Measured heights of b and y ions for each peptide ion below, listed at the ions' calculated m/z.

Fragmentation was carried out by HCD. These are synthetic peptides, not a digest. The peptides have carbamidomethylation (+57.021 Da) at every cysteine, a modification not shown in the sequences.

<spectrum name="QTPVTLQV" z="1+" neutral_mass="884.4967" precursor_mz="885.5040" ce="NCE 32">
<mz>230.114 246.145 327.166 359.229 426.235 460.277 527.282 640.366 656.398 768.425</mz>
<intensity>310 320 80 130 260 130 180 200 1000 100</intensity>
<assignment>"b2" "y2" "b3" "y3" "b4" "y4" "b5" "b6" "y6" "b7"</assignment>
</spectrum>

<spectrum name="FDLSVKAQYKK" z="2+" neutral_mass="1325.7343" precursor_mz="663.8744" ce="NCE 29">
<mz>147.113 263.103 275.208 376.187 432.769 438.271 463.219 476.285 532.827 562.287 566.330 590.340 637.367 761.419 765.462 864.530 889.478 951.562 1052.541 1064.646 1179.673 1180.636</mz>
<intensity>550 670 260 250 50 140 160 180 1000 70 90 310 450 90 630 300 130 500 190 180 60 140</intensity>
<assignment>"y1" "b2" "y2" "b3" "y7++" "y3" "b4" "y8++" "y9++" "b5" "y4" "y10++" "y5" "b7" "y6" "y7" "b8" "y8" "b9" "y9" "y10" "b10"</assignment>
</spectrum>

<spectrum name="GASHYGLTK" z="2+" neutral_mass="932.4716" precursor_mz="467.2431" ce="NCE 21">
<mz>129.066 147.113 216.098 248.160 353.157 359.698 361.245 403.214 418.266 438.732 516.220 573.242 581.329 686.326 718.388 787.373 805.420</mz>
<intensity>120 260 60 170 160 390 20 1000 180 130 110 40 350 220 160 270 260</intensity>
<assignment>"b2" "y1" "b3" "y2" "b4" "y6++" "y3" "y7++" "y4" "y8++" "b5" "b6" "y5" "b7" "y6" "b8" "y7"</assignment>
</spectrum>